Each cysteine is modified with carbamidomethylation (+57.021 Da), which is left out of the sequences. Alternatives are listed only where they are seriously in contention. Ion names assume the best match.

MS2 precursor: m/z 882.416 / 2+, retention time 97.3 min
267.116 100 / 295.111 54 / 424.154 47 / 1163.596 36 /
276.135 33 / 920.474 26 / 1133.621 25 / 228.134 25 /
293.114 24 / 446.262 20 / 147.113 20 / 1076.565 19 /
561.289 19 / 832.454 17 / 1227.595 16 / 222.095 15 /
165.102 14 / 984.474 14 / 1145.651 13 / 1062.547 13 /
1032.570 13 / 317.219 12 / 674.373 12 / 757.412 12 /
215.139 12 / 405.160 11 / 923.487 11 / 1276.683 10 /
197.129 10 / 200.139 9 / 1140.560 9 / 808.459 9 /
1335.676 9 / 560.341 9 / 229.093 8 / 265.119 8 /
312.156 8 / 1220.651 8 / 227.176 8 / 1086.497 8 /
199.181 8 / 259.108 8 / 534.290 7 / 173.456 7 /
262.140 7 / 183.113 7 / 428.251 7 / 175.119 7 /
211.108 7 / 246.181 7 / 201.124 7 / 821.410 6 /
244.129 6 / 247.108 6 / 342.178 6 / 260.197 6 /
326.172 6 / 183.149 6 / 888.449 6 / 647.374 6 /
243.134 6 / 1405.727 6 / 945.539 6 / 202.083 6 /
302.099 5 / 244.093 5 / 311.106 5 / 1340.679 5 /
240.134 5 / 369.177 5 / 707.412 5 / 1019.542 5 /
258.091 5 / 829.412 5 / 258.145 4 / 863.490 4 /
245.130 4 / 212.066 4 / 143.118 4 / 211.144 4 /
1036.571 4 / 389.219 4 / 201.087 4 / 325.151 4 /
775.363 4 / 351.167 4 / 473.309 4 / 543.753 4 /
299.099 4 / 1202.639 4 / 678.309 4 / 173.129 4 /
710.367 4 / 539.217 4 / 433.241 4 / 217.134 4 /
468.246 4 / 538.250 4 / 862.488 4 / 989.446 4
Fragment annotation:
ion	m/z
y1	147.113
y2	260.197
y3	317.219
y4	446.262
y5	561.289
y6	674.373
y7	821.410
y8	984.474
y10	1140.560
y11	1227.595
y12	1340.679
b2	295.111
b3	424.154
y4-H2O	428.251
y7-CH4SO	757.412
y8-CH4SO	920.474
y9-CH4SO	1019.542
y10-CH4SO	1076.565
y11-CH4SO	1163.596
y12-CH4SO	1276.683
y13-CH4SO	1405.727
a2	267.116
internal ISG-H2O	240.134
internal SGV	244.129
internal ISG	258.145
internal DEG	302.099
internal YM(ox)LD	539.217
Proposed peptides:
- MYEISGVYM(ox)LDEGLK | firm, 99%
Modified residues: oxidation on M9
Protein match: L-lysine 2,3-aminomutase (kamA, Q8RHX4)
Protein positions: 387-401
Organism: Fusobacterium nucleatum
Stretches of unproven order: M1-Y2, G6-V7
Likely co-fragmented peptide: INNSDSPIDTFSNIVK, charge 2, m/z 882.45; its peaks: b2 228.134, y2 246.181, b3 342.178, y4 473.309, y5 560.341, y6 707.412, y7 808.459, y8 923.487, y9 1036.571, y10 1133.621, y11 1220.651, y12 1335.676

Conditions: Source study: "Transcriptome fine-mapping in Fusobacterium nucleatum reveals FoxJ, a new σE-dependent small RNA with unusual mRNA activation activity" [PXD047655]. organism=Fusobacterium nucleatum subsp. nucleatum ATCC 23726. Conditions of this sample: strain: ATCC 23726; material: cells; genome: NZ_CP028109.1. Protein cleavage by trypsin. The fragmentation method was HCD, and the measurements were made on Orbitrap Fusion.